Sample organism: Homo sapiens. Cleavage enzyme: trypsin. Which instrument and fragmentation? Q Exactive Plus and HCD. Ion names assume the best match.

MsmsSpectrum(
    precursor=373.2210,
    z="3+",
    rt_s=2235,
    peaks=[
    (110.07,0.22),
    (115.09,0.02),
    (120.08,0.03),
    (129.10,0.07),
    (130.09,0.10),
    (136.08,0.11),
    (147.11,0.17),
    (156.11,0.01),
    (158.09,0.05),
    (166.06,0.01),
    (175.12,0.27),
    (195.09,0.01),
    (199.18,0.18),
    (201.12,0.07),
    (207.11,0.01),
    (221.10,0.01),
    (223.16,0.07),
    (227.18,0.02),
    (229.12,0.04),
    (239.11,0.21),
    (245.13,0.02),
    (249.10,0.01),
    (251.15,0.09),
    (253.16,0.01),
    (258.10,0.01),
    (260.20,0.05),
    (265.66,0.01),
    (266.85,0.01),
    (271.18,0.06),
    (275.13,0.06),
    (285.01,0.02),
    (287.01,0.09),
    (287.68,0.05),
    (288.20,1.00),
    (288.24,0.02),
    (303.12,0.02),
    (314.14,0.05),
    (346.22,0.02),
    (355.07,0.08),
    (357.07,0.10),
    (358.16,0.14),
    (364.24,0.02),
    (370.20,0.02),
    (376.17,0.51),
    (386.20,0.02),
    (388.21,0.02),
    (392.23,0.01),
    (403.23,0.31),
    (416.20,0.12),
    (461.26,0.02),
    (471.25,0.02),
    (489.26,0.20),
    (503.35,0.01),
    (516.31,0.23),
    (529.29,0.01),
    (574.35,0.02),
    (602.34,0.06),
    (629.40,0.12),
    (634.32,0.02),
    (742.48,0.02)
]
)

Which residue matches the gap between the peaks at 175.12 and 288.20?
Gap of 113.08 observed, consistent with residue mass 113.08 for leucine or isoleucine (L/I).

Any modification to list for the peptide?
No, none.

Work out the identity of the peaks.
  175.12 y1 +R
  288.20 y2 +L
  403.23 y3 +D
  516.31 y4 +I
  629.40 y5 +L
  742.48 y6 +I
  239.11 b2 +TH
  376.17 b3 +H
  489.26 b4 +I
  245.13 b4²⁺
  602.34 b5 +L
  158.09 y1-NH3
  271.18 y2-NH3
  386.20 y3-NH3
  221.10 b2-H2O
  358.16 b3-H2O
  471.25 b4-H2O
  461.26 a4
  199.18 internal IL-CO
  201.12 internal ID-CO
  223.16 internal HI-CO
  227.18 internal IL
  229.12 internal ID
  251.15 internal HI
  275.13 internal HH
  364.24 internal HIL
  388.21 internal HHI
  110.07 H immonium

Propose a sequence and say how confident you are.
THHILIDLR
Estimated probability: 99%

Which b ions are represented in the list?
b2, b3, b4 and b5.